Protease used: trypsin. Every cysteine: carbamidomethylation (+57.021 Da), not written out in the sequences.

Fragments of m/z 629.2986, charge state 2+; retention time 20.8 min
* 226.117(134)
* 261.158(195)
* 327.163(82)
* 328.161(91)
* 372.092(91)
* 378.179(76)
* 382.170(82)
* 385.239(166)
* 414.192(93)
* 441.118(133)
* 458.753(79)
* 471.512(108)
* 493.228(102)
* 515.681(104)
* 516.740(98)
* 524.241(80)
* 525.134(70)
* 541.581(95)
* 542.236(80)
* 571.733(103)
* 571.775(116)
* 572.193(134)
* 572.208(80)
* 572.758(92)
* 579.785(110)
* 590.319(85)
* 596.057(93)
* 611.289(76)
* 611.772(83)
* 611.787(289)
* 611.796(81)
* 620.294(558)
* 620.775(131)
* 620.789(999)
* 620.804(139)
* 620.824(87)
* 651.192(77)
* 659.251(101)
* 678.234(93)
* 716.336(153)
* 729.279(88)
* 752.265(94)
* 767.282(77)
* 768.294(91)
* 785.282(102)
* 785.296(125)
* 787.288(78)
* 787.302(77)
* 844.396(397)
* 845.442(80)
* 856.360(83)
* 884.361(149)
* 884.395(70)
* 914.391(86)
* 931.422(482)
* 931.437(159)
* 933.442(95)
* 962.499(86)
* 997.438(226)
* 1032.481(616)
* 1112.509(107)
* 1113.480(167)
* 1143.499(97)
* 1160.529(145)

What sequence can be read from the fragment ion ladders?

The neutral mass of the precursor (m/z 629.2986, 2+) is 1256.583 Da.

From the C-terminus, the y series, with water plus one proton (19.018) as its origin:
y2 261.158: +242.140 = possibly E + L/I, or K + N
y? 716.336: +455.178 = a stretch that the mass alone does not identify
y? 844.396: +128.060 = possibly Q, or A + G
y? 931.422: +87.026 = S
y? 1032.481: +101.059 = T
y? 1160.529: +128.048 = Q
Remaining mass between the last y ion and MH+: 97.06 = P

Stepping through the b ions from the N-terminus, beginning from a proton (1.007):
b2 226.117: +225.110 = possibly P + Q
b3 327.163: +101.046 = T
b4 414.192: +87.029 = S
b? 785.282: +371.090 = a stretch that the mass alone does not identify
b? 884.361: +99.079 = V
b? 997.438: +113.077 = L/I
MH+ less water exceeds the last b ion by 242.14, corresponding to possibly E + L/I, or K + N

From b 785.282, y 716.336 and the neutral mass: 243.02 = Y(+79.97)

Putting the steps together: PQTS[gap 128.060]Y[Phospho]VL[gap 242.140]. This is not a full sequence. Mass does not tell L from I, so L stands for either.

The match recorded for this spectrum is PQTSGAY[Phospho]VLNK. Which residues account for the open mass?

The gap of 128.060 is GA, calculated 128.059.
The gap of 242.140 is NK, calculated 242.138.
Total: 1256.580 Da calculated, 1256.583 Da from the precursor.

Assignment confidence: 0.99
What each peak is:
226.117 → b2
261.158 → y2
327.163 → b3
372.092 → GAY[Phospho] internal
414.192 → b4
516.740 → y9++
524.241 → b6-H2O
571.775 → y10-H2O++
620.294 → precursor-H2O++
620.789 → precursor-NH3++
716.336 → y5
767.282 → b7-H2O
785.282 → b7
844.396 → y7
856.360 → a8
884.361 → b8
914.391 → y8-NH3
931.422 → y8
997.438 → b9
1032.481 → y9
1143.499 → y10-NH3
1160.529 → y10